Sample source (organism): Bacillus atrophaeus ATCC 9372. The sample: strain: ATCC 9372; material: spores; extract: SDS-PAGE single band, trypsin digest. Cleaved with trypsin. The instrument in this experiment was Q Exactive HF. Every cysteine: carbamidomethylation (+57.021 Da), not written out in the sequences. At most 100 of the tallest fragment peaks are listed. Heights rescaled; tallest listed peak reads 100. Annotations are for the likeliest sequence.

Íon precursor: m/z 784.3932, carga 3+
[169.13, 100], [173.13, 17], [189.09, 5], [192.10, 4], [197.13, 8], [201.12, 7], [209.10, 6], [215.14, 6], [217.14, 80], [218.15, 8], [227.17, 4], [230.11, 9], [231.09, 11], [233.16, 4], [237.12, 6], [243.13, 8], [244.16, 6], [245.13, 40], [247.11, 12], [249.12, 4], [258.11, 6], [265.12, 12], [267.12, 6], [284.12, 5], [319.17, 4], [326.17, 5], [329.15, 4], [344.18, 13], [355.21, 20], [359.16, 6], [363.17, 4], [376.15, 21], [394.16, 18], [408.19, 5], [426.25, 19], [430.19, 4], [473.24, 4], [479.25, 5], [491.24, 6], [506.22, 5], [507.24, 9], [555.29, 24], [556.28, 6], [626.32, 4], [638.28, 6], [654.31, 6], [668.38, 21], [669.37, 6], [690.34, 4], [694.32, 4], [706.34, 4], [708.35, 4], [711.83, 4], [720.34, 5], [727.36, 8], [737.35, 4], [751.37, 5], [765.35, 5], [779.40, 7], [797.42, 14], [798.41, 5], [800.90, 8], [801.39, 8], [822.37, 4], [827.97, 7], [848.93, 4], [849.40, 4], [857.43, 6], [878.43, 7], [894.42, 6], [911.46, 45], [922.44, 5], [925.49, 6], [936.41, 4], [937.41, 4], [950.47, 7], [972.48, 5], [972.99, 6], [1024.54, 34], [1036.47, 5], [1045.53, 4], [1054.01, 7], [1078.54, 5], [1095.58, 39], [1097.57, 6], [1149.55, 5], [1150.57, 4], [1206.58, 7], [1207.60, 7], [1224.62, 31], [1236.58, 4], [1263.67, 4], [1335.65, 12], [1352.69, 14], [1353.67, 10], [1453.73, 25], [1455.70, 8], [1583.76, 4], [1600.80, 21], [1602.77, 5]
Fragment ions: 218.15 y2; 355.21 y3; 426.25 y4; 555.29 y5; 668.38 y6; 797.42 y7; 911.46 y8; 1024.54 y9; 1095.58 y10; 1224.62 y11; 1352.69 y12; 1453.73 y13; 727.36 y13^2+; 1600.80 y14; 800.90 y14^2+; 857.43 y15^2+; 972.48 y17^2+; 1054.01 y18^2+; 245.13 b2; 408.19 b3; 638.28 b5; 751.37 b6; 201.12 y2-NH3; 779.40 y7-H2O; 894.42 y8-NH3; 1078.54 y10-NH3; 1207.60 y11-NH3; 1335.65 y12-NH3; 1583.76 y14-NH3; 848.93 y15-NH3^2+; 491.24 b4-H2O; 217.14 a2; 209.10 int. AH; 215.14 int. EI-CO; 230.11 int. TQ; 237.12 int. YT-CO; 243.13 int. EI; 247.11 int. YT-H2O; 249.12 int. FT; 258.11 int. QE; 265.12 int. YT; 326.17 int. TEI-H2O; 329.15 int. QEA; 344.18 int. TEI; 359.16 int. TQE; 376.15 int. YTE-H2O; 394.16 int. YTE; 430.19 int. TQEA; 506.22 int. FTQE; 507.24 int. YTEI; 972.99 y17^2+ isotope
Top hit: LMYTEIFTQEALNEIEAHAK (0.99)
PTMs: none; Formula: C105H163N25O34S; Theoretical neutral mass: 2350.1515 Da; Precursor error: +2.7 ppm; Intensity explained: 66%; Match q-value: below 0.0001; Organism: Bacillus atrophaeus